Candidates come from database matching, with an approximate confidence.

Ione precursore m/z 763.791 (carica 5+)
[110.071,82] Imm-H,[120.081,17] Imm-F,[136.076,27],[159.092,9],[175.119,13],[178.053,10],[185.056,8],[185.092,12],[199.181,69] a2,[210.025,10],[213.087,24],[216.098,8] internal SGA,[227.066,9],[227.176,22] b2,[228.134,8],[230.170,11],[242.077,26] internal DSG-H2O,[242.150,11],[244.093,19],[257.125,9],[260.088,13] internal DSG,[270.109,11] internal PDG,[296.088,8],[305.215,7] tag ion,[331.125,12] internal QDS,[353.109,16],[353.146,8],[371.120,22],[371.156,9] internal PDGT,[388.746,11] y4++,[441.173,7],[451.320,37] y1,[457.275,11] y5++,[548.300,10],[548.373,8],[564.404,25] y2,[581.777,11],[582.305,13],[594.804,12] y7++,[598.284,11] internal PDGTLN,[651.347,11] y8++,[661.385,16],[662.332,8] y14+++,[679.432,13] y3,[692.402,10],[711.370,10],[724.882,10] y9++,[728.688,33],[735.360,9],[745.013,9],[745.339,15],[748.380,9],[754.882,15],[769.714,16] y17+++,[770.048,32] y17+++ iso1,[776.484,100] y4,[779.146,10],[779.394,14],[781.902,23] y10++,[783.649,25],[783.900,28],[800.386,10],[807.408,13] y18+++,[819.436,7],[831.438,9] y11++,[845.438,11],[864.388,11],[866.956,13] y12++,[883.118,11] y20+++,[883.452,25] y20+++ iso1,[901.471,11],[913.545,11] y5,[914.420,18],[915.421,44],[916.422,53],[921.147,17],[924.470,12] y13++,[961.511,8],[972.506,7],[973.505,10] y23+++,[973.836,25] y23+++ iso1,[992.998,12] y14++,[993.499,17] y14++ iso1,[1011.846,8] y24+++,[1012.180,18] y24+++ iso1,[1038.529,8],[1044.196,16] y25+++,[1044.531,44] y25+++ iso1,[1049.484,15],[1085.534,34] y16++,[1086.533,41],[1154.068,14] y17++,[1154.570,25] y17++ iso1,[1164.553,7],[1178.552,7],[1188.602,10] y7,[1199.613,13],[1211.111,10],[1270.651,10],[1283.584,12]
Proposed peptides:
#1 LLQDSGAPDGTLNIIHGQHDAVNFIC[Carbamidomethyl]DHPDIK[TMTpro]: 0.99
Molecular formula: C160[13C]7H261N45[15N]2O53S
Calculated monoisotopic mass: 3813.9069 Da
Intensity explained: 53%
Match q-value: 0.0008
From protein: Methylmalonate-semialdehyde/malonate-semialdehyde dehydrogenase [acylating], mitochondrial (Aldh6a1, Q9EQ20)
Position in protein: 224-255
Precursor neutral mass: 3813.919 Da
Stretches of unproven order: Q3-A7, G10-L12, N13-I14, G17-Q18, C26-D27

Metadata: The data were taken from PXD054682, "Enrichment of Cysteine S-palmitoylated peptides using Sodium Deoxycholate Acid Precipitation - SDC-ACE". Species in the dataset: Acyrthosiphon pisum and Mus musculus. Digested with trypsin. Fragmentation technique: HCD.